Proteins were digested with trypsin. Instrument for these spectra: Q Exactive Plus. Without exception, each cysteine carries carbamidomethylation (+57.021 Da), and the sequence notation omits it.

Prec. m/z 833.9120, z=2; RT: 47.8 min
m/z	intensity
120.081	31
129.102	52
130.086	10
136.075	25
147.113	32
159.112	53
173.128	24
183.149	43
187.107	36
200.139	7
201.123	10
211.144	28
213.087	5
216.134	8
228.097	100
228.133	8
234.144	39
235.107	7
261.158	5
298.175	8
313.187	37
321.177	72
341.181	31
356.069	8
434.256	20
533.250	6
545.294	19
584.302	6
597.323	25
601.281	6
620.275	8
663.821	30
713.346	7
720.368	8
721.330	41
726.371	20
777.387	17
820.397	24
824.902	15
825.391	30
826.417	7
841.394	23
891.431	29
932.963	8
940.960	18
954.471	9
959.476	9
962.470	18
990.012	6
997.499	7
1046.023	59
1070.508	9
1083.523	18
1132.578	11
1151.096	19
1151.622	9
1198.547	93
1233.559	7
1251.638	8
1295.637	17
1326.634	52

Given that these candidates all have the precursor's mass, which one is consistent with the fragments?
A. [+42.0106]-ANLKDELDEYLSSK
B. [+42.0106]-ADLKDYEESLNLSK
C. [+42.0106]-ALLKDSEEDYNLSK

Candidate A, [+42.0106]-ANLKDELDEYLSSK. Matching b and y ions: 21 for A, 3 for B and 3 for C.

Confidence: 0.99
Labelled peaks:
129.10	y1-H2O
130.09	y1-NH3
136.08	imm. Y
147.11	y1
200.14	NL-CO internal
216.13	y2-H2O
228.10	b2
228.13	NL internal
234.14	y2
313.19	a3
321.18	y3
341.18	b3
434.26	y4
533.25	y9-H2O 2+
584.30	b5
597.32	y5
663.82	y11 2+
713.35	b6
720.37	y12 2+
726.37	y6
777.39	y13 2+
824.90	precursor-H2O 2+
825.39	precursor-NH3 2+
826.42	b7
841.39	y7
954.47	y8
1070.51	b9
1083.52	y9
1198.55	y10
1233.56	b10
1326.63	y11
Likely co-fragmented peptide: SIPLPIGGDDKLYGLAAVTSTCPR [z=3] - b2 201.12, b3 298.18, y6 721.33, y7 820.40, y8 891.43, y9 962.47, y11 1132.58, y12 1295.64